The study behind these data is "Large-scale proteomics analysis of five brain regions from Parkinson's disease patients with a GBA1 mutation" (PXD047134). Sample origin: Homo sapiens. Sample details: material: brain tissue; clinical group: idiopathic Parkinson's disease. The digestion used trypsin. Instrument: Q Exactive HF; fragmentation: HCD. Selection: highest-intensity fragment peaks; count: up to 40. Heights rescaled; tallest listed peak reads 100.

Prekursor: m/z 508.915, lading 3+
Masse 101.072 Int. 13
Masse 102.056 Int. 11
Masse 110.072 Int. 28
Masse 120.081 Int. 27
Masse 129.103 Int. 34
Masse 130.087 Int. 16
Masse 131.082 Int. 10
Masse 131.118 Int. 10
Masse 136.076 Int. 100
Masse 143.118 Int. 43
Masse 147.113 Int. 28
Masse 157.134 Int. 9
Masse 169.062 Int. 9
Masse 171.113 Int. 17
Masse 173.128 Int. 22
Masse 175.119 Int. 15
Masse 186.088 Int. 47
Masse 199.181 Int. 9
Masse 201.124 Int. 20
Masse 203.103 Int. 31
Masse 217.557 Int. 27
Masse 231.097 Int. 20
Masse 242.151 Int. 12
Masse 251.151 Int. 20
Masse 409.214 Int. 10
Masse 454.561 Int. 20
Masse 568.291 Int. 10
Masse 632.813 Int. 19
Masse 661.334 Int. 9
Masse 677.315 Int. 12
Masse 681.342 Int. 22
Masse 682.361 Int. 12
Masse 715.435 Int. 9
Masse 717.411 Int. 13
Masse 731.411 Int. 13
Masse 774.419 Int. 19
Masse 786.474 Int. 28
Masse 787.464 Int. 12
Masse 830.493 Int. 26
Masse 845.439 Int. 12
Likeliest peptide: YPEEFALRDQEK
Chance of being right: 0.90
Also possible: none found
Formula: C68H101N17O23
Calculated monoisotopic mass: 1523.7256 Da
Residues the ladder does not order: E4-E11
Peak annotations: y1+ 147.113, y9++ 568.291, y10++ 632.813, y11++ 681.342, y11+++ 454.561, y1-H2O+ 129.103, y1-NH3+ 130.087, imm(Q) 101.072, imm(E) 102.056, imm(F) 120.081, imm(Y) 136.076